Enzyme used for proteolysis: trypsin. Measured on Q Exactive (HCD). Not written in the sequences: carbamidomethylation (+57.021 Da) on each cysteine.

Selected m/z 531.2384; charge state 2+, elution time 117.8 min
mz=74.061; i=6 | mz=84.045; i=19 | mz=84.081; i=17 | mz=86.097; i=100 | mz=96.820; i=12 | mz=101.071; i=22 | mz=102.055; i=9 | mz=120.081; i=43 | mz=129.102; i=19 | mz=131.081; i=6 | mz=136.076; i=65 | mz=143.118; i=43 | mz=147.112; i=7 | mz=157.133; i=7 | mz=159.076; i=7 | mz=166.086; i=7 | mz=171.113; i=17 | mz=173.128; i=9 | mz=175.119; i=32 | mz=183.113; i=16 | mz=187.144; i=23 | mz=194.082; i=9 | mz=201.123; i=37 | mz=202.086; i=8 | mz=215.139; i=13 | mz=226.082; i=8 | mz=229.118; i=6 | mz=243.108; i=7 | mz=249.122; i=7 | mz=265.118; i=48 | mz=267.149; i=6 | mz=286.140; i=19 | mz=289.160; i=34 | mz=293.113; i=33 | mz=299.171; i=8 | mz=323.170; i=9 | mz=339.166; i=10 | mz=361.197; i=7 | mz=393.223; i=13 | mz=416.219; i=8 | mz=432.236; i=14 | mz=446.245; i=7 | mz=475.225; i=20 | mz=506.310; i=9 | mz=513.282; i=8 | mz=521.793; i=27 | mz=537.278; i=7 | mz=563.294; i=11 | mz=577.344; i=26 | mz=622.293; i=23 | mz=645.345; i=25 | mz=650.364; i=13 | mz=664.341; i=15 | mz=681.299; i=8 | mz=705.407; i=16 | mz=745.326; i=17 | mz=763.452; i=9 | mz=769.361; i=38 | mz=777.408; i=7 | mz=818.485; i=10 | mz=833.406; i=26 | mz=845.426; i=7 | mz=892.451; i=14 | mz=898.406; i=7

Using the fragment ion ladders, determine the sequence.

The precursor m/z of 531.2384 at charge 2+ translates to a neutral mass of 1060.462 Da.

The y series goes from the C-terminus, and its starting value is water plus a proton (19.018):
y1 175.119: +156.101 = R
y2 289.160: +114.041 = N
y ion 475.225: +186.065 = possibly W, or A + D, or E + G
y ion 622.293: +147.068 = F
y ion 769.361: +147.068 = F
y ion 898.406: +129.045 = E
Remainder from the last y ion to MH+: 163.06 = Y

Combined: YEFF[gap 186.065]NR. These steps give only the mass of each gap.

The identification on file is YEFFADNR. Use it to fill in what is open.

The gap of 186.065 is AD, calculated 186.064.
Its calculated mass is 1060.461 Da, and the precursor gives 1060.462.

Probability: 0.99
Marked peaks: [(175.119, "y1"), (289.160, "y2"), (475.225, "y4"), (622.293, "y5"), (769.361, "y6"), (898.406, "y7"), (293.113, "b2"), (265.118, "a2"), (84.045, "immonium E-H2O"), (102.055, "immonium E"), (120.081, "immonium F"), (136.076, "immonium Y")]
Looks chimeric with: QNLQAIAFR [z=2] - b2 243.108, y3 393.223, y4 506.310, y5 577.344, y6 705.407, y7 818.485